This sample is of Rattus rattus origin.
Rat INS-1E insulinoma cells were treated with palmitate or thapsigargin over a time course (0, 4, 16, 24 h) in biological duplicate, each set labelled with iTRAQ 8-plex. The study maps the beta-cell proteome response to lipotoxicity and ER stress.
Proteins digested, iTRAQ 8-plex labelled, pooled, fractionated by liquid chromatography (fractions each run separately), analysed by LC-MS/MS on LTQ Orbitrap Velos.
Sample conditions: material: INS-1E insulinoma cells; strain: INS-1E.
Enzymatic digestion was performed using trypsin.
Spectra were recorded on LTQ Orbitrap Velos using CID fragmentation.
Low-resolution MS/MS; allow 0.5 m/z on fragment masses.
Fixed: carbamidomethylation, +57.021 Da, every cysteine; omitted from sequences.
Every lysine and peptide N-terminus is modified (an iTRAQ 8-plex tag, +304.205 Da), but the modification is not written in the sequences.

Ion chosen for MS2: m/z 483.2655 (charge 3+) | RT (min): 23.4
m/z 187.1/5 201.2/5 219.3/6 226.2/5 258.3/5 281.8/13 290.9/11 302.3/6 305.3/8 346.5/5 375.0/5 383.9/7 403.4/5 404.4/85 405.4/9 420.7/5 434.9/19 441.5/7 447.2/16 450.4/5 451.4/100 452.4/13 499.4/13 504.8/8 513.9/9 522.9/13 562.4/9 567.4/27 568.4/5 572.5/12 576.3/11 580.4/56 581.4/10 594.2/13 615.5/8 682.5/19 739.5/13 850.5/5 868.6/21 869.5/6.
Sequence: VYDGEEK, 99%
Chemical formula: C50[13C]14H102N14[15N]2O21 | Monoisotopic mass: 1446.7816 Da | Neutral mass: 1446.775 Da | Order not shown by the fragments: none
Ion assignments:
226.2,y1^2
290.9,y2^2
375.0,y4-H2O^2
383.9,y4^2
404.4,b1
405.4,b1 iso1
434.9,b5^2
441.5,y5^2
451.4,y1
452.4,y1 iso1
499.4,b6^2
513.9,y6-H2O^2
522.9,y6^2
562.4,y2-H2O
567.4,b2
568.4,b2 iso1
580.4,y2
581.4,y2 iso1
682.5,b3
739.5,b4
850.5,b5-H2O
868.6,b5
869.5,b5 iso1